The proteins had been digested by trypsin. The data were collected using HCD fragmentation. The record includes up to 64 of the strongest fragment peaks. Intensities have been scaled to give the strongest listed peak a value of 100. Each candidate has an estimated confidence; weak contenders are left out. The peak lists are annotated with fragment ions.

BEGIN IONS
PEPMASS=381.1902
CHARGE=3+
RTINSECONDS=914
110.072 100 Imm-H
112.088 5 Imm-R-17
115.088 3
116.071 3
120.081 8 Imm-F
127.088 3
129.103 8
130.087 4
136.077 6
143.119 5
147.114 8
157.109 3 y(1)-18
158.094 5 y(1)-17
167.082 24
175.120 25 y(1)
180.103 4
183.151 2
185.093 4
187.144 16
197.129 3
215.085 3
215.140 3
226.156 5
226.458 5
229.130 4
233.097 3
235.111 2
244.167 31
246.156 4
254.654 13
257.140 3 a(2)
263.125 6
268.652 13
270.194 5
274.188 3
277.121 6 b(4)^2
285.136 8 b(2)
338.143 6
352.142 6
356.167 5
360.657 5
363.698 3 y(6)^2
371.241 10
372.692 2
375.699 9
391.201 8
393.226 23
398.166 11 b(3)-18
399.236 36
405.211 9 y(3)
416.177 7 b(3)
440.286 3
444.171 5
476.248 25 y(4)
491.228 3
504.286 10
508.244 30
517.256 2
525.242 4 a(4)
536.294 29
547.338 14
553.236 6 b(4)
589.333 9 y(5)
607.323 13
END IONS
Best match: HFMHLATER (0.99)
Molecular formula: C50H76N16O13S
Mass error: -0.9 ppm
Bond coverage: 6 of 8
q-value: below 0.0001